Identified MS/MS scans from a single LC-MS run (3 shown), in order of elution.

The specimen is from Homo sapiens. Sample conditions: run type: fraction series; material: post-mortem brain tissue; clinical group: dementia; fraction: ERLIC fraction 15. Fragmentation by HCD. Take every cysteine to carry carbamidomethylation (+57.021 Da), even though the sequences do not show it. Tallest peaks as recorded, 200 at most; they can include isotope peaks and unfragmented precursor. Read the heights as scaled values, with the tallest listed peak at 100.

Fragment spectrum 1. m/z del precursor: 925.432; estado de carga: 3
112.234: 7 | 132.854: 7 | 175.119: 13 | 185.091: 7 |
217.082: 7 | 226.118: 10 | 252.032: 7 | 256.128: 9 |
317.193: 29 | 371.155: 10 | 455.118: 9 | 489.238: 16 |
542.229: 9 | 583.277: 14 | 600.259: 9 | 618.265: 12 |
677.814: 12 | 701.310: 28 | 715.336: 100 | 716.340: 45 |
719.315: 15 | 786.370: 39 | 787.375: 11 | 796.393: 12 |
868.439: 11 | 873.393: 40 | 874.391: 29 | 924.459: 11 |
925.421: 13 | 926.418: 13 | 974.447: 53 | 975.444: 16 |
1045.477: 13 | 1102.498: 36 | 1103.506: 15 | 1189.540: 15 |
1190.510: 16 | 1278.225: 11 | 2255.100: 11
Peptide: ASATDTATPGAAGGATAAAASGATSAPEGDAAR
Estimated confidence: 90%
Modified residues: none
Molecular formula: C110H180N36O48
Measured neutral mass: 2773.274 Da
Stretches of unproven order: A1-A7, P9-G10, A11-A20, T24-S25, P27-E28, G29-D30
Interpreted peaks: 175.119 y1, 217.082 int. TD, 226.118 int. PGA, 256.128 int. TPG, 317.193 y3, 489.238 y5, 600.259 b7-H2O, 618.265 b7, 701.310 b8-H2O, 715.336 y7, 716.340 y7 isotope, 719.315 b8, 786.370 y8, 787.375 y8 isotope, 873.393 b10, 874.391 b10 isotope, 925.421 precursor 3+, 974.447 y10, 975.444 y10 isotope, 1045.477 y11, 1102.498 y12, 1103.506 y12 isotope, 1189.540 y13

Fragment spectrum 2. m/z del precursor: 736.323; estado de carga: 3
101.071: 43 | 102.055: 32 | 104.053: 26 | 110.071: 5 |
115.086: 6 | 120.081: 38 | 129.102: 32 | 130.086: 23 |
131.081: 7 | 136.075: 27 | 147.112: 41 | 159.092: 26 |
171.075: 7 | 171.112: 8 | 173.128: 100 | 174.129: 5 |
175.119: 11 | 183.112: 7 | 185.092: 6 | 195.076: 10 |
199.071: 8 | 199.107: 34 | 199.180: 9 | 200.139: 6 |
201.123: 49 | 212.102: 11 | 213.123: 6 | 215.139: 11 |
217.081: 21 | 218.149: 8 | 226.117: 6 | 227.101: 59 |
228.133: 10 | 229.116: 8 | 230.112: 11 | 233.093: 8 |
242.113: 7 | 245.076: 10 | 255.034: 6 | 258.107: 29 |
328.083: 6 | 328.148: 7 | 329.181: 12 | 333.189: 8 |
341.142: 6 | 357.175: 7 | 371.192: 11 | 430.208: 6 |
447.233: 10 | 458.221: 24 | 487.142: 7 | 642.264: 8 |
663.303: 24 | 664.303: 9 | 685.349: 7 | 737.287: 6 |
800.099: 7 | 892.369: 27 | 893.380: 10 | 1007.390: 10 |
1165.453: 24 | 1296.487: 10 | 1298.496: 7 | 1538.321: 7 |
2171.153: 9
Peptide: SLQELNPEMGTDNDSENWK
Estimated confidence: 99%
Modified residues: none
Molecular formula: C91H139N25O37S
Measured neutral mass: 2205.947 Da
Stretches of unproven order: S1-L2, L5-N6, P7-E8, G10-T11, N13-D14, S15-E16
Interpreted peaks: 101.071 immonium Q, 102.055 immonium E, 104.053 immonium M, 129.102 y1-H2O, 130.086 y1-NH3, 147.112 y1, 159.092 immonium W, 173.128 a2, 174.129 a2 isotope, 183.112 b2-H2O, 199.071 int. TD-H2O, 199.107 int. PE-CO, 200.139 int. LN-CO, 201.123 b2, 212.102 int. NP, 217.081 int. TD, 227.101 int. PE, 228.133 int. LN, 230.112 int. QE-CO, 258.107 int. QE, 329.181 b3, 333.189 y2, 341.142 int. NPE, 357.175 int. ELN, 371.192 int. LQE, 430.208 y3-NH3, 447.233 y3, 458.221 b4, 663.303 y5, 664.303 y5 isotope, 685.349 b6, 892.369 y7, 893.380 y7 isotope, 1007.390 y8, 1165.453 y10, 1296.487 y11

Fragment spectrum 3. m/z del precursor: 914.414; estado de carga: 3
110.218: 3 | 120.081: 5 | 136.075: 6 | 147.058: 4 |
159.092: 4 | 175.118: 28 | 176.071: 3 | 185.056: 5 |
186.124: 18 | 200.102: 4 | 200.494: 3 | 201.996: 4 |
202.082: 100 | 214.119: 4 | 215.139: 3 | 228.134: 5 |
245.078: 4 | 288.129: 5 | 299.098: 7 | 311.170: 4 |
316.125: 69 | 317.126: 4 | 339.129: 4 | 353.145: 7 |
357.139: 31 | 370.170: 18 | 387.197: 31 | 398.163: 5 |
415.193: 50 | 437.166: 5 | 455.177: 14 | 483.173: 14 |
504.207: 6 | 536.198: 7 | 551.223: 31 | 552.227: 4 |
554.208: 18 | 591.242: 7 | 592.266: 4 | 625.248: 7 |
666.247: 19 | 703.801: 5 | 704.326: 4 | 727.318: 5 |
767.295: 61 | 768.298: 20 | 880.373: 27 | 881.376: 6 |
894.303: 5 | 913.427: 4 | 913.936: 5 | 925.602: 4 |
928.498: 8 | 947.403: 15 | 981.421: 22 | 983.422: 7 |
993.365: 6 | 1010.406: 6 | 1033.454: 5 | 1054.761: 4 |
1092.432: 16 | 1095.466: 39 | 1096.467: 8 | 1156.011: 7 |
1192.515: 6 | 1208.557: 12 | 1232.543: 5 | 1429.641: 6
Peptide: SNNVPGSDFSIGADTALNTITDTCDR
Estimated confidence: 90%
Modified residues: only the fixed ones
Molecular formula: C111H177N33O46S
Measured neutral mass: 2740.220 Da
Stretches of unproven order: S1-N2, P5-A16, T23-D25
Interpreted peaks: 120.081 immonium F, 175.118 y1, 185.056 b2-NH3, 186.124 int. NV-CO, 202.082 b2, 214.119 int. NV, 215.139 int. TI, 228.134 int. LN, 288.129 a3, 299.098 b3-NH3, 311.170 int. NVP, 316.125 b3, 317.126 b3 isotope, 357.139 int. PGSD, 387.197 a4, 398.163 b4-NH3, 415.193 b4, 437.166 int. SDFS, 504.207 int. PGSDF, 551.223 y4, 552.227 y4 isotope, 591.242 int. PGSDFS, 666.247 y5, 767.295 y6, 768.298 y6 isotope, 880.373 y7, 881.376 y7 isotope, 981.421 y8, 1095.466 y9, 1096.467 y9 isotope, 1208.557 y10